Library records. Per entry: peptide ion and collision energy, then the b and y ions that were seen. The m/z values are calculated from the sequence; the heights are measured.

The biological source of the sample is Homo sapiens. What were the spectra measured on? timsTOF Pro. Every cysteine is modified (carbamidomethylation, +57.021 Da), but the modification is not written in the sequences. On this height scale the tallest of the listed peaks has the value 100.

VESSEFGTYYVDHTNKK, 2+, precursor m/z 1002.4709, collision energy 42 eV
532.225 91 b5
627.357 80 y5
742.384 94 y6
837.362 100 b8
1000.426 19 b9
1004.516 19 y8
1167.579 19 y9
1325.648 59 y11

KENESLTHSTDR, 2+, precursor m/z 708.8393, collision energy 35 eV
372.188 13 b3
391.194 72 y3
478.226 67 y4
615.284 57 y5
701.346 13 b6
716.332 100 y6
802.394 29 b7
829.416 67 y7
916.448 13 y8
1045.491 12 y9
1159.534 49 y10
1242.560 73 b11
1288.576 55 y11

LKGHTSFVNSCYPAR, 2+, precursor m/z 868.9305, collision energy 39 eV
242.186 73 b2
299.208 10 b3
343.209 99 y3
436.267 100 b4
506.272 11 y4
537.314 65 b5
666.303 10 y5
753.335 12 y6
771.415 55 b7
867.378 22 y7
870.483 24 b8
966.446 49 y8
1200.547 23 y10
1301.594 27 y11

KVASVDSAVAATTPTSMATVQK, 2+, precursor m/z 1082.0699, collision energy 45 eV
475.287 100 y4
485.308 17 b5
546.325 60 y5
600.335 92 b6
758.404 16 b8
857.473 78 b9
865.445 33 y8
928.510 41 b10
962.498 97 y9
999.547 33 b11
1063.545 41 y10
1100.595 92 b12
1164.593 33 y11
1201.642 48 b13
1405.736 38 y14

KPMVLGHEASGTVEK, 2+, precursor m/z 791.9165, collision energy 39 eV
226.155 26 b2
276.155 82 y2
357.195 53 b3
375.224 32 y3
456.264 100 b4
476.271 10 y4
533.293 23 y5
569.348 99 b5
620.325 78 y6
626.369 97 b6
691.362 75 y7
763.428 47 b7
820.405 19 y8
892.471 41 b8
957.464 55 y9
963.508 50 b9
1014.485 85 y10
1050.540 50 b10
1127.569 45 y11
1208.609 44 b12
1226.638 20 y12
1307.678 20 b13
1357.678 43 y13
1454.731 39 y14

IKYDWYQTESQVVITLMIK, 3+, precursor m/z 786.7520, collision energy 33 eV
409.264 30 y7^2
504.321 64 y4
549.766 100 b8^2
566.344 35 y10^2
605.369 38 y5
614.288 36 b9^2
657.804 44 b10^2
718.453 9 y6
771.367 45 b12^2
817.522 19 y7
869.419 12 b6
877.443 26 b14^2
916.590 10 y8

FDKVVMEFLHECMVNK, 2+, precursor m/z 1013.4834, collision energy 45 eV
360.224 21 y3
391.198 40 b3
490.266 100 b4
491.265 29 y4
589.334 47 b5
651.295 9 y5
720.375 24 b6
780.338 25 y6
849.417 55 b7
917.397 9 y7
996.486 30 b8
1030.481 28 y8
1437.632 19 y11

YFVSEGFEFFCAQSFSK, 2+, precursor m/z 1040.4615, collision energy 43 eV
311.139 86 b2
410.207 100 b3
468.245 97 y4
497.239 59 b4
596.304 75 y5
626.282 97 b5
667.341 78 y6
827.372 49 y7
830.372 68 b7
959.415 69 b8
974.440 47 y8
1121.508 76 y9
1250.551 49 y10
1670.716 37 y14

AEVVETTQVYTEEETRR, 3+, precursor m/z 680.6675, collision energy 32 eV
300.155 81 b3
399.224 30 b4
591.791 81 y9^2
756.868 41 y12^2
821.389 91 y13^2
870.924 93 y14^2
920.443 99 y7
920.458 100 y15^2
1083.506 16 y8

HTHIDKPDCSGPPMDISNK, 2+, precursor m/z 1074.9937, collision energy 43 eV
348.188 21 y3
461.272 100 y4
489.257 60 b4
604.284 55 b5
707.339 8 y6
732.379 18 b6
901.445 46 y8
944.458 9 b8
1191.521 8 b10
1248.543 30 b11
1417.609 37 y13

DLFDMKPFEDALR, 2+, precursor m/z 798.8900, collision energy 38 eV
229.118 44 b2
359.240 22 y3
376.187 14 b3
474.267 10 y4
491.214 36 b4
603.310 7 y5
622.254 14 b5
750.349 18 b6
750.378 7 y6
847.402 14 b7
847.431 100 y7
975.526 16 y8
1106.566 6 y9
1221.593 9 y10
1368.662 9 y11

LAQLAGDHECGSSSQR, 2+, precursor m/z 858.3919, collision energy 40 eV
313.187 61 b3
390.210 76 y3
426.271 100 b4
477.242 25 y4
497.308 27 b5
564.274 10 y5
621.295 41 y6
669.357 40 b7
781.326 88 y7
806.416 40 b8
910.368 47 y8
935.458 51 b9
1047.427 44 y9
1095.489 11 b10
1162.454 11 y10
1219.476 12 y11
1290.513 53 y12